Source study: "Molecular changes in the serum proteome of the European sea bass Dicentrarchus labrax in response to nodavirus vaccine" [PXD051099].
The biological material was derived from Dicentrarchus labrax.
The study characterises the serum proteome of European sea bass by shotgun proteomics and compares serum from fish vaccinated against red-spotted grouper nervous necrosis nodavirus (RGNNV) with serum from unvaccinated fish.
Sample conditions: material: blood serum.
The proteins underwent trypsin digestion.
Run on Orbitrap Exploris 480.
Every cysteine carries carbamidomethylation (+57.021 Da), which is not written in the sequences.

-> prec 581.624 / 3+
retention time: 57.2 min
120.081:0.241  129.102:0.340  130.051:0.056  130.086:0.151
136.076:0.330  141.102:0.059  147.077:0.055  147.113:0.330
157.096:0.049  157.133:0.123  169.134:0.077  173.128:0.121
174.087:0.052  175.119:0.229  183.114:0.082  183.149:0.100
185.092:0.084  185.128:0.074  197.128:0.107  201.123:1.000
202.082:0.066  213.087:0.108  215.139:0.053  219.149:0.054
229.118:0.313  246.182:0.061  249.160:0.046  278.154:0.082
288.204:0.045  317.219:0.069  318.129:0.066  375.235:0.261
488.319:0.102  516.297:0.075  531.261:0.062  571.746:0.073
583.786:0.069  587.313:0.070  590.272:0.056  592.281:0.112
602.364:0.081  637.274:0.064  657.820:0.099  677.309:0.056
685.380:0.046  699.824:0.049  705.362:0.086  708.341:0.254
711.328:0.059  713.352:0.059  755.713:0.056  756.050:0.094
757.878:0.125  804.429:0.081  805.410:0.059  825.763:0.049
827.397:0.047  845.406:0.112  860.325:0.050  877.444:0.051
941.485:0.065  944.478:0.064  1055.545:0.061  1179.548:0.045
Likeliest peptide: DLVTMQNHVICDAVK
Probability: 0.99
Other possibilities: none close
Mods: only the fixed ones
Elemental formula: C73H123N21O24S2
Matched intensity: 45%
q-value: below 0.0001
Taxon: Dicentrarchus labrax
Order not fixed by the main ion series: D1-L2, M5-N7, C11-D12
Labelled peaks: 201.123 a2, 129.102 y1-H2O, 147.113 y1, 229.118 b2, 708.341 y12^2, 130.086 y1-NH3, 757.878 y13^2, 592.281 y5, 657.820 y11^2, 705.362 y6, 804.429 y7, 317.219 y3, 583.786 y10-NH3^2, 941.485 y8, 246.182 y2, 805.410 y14-H2O^2, 699.824 y12-NH3^2